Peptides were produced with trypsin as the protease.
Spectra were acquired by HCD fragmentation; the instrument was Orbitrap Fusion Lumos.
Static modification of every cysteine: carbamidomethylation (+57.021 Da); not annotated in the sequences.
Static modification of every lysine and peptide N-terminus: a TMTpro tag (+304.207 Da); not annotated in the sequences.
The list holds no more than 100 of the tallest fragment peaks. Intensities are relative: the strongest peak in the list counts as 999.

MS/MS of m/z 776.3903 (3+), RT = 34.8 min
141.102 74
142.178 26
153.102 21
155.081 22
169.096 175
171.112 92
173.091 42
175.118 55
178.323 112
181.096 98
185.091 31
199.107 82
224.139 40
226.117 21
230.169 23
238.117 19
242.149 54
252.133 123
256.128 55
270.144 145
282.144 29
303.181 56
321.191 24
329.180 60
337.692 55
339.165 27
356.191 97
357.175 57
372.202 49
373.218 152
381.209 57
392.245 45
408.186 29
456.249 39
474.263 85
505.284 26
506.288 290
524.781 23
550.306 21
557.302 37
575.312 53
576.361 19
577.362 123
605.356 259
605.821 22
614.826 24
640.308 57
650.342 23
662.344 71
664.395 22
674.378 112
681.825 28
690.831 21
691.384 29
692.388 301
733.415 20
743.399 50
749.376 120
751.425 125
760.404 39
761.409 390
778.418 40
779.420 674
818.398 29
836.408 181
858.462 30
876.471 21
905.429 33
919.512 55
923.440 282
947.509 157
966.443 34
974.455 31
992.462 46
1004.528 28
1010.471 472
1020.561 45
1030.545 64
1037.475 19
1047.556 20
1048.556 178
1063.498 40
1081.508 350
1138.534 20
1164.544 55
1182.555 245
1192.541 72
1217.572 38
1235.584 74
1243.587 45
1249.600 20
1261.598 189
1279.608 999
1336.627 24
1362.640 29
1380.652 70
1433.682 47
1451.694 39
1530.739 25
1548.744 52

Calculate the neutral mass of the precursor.
The calculation (m/z − 1.00728) × 3 returns 2326.149 Da.

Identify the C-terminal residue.
Arginine, symbol R.

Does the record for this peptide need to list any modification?
No, there is none to report.

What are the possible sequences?
SNVSSPATPTASSSSSTTPTR (confidence 0.99)

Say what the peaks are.
| m/z | ion |
|---|---|
| 141.102 | int. PA-CO |
| 155.081 | int. AT-H2O |
| 169.096 | int. PA |
| 171.112 | int. TP-CO |
| 173.091 | int. AT |
| 175.118 | y1 |
| 181.096 | int. TP-H2O |
| 185.091 | int. SP |
| 199.107 | int. TP |
| 238.117 | int. SPA-H2O |
| 252.133 | int. PAT-H2O |
| 256.128 | int. SPA |
| 270.144 | int. PAT |
| 356.191 | y3-NH3 |
| 357.175 | int. SPAT |
| 373.218 | y3 |
| 392.245 | b1 |
| 474.263 | y4 |
| 506.288 | b2 |
| 557.302 | y5-H2O |
| 575.312 | y5 |
| 577.362 | a3 |
| 605.356 | b3 |
| 640.308 | y13^2 |
| 662.344 | y6 |
| 664.395 | a4 |
| 674.378 | b4-H2O |
| 681.825 | y14-H2O^2 |
| 690.831 | y14^2 |
| 692.388 | b4 |
| 749.376 | y7 |
| 751.425 | a5 |
| 761.409 | b5-H2O |
| 779.420 | b5 |
| 818.398 | y17^2 |
| 836.408 | y8 |
| 858.462 | b6-H2O |
| 876.471 | b6 |
| 905.429 | y9-H2O |
| 919.512 | a7 |
| 923.440 | y9 |
| 947.509 | b7 |
| 992.462 | y10-H2O |
| 1010.471 | y10 |
| 1020.561 | a8 |
| 1030.545 | b8-H2O |
| 1048.556 | b8 |
| 1063.498 | y11-H2O |
| 1081.508 | y11 |
| 1164.544 | y12-H2O |
| 1182.555 | y12 |
| 1261.598 | y13-H2O |
| 1279.608 | y13 |
| 1362.640 | y14-H2O |
| 1380.652 | y14 |
| 1433.682 | y15-H2O |
| 1451.694 | y15 |
| 1530.739 | y16-H2O |
| 1548.744 | y16 |

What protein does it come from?
TP53-binding protein 1 (TP53BP1, Q12888), residues 1631 to 1651.

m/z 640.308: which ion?
The peak at m/z 640.308 is the ion y13^2, which here means the last 13 residues (PTASSSSSTTPTR), charge 2+.

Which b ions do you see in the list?
b1, b2, b3, b4, b5, b6, b7 and b8.